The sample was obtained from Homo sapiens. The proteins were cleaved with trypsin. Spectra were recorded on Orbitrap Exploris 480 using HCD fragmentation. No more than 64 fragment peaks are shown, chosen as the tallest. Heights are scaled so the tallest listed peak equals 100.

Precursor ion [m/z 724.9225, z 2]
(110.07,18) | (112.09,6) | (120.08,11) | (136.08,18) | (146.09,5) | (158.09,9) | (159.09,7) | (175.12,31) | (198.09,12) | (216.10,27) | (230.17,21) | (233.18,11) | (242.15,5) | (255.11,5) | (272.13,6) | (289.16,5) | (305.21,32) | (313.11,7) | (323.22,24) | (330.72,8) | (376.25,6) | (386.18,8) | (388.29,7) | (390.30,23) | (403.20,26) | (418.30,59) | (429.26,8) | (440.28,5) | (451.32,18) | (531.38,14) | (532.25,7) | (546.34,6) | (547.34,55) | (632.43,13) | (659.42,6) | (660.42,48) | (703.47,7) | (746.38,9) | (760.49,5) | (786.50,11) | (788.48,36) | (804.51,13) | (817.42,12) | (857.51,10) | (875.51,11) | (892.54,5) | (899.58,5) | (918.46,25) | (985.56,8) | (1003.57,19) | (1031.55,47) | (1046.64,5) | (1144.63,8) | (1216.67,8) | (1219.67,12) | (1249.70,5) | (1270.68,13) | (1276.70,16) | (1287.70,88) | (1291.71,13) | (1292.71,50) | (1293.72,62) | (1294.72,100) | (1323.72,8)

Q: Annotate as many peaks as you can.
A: [(175.12, "y(1)"), (289.16, "y(2)"), (403.20, "y(3)"), (532.25, "y(4)"), (746.38, "y(6)"), (817.42, "y(7)"), (918.46, "y(8)"), (1031.55, "y(9)"), (418.30, "b(1)"), (531.38, "b(2)"), (632.43, "b(3)"), (703.47, "b(4)"), (804.51, "b(5)"), (1046.64, "b(7)"), (158.09, "y(1)-NH3"), (272.13, "y(2)-NH3"), (386.18, "y(3)-NH3"), (786.50, "b(5)-H2O"), (899.58, "b(6)-H2O"), (390.30, "a(1)"), (112.09, "Imm-R-NH3"), (305.21, "cleaved tag")]

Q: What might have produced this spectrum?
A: (+304.21)-ILTATIENNR (secure, 99%)

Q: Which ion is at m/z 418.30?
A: That peak, m/z 418.30, is b(1): the first residue (I), charge 1+.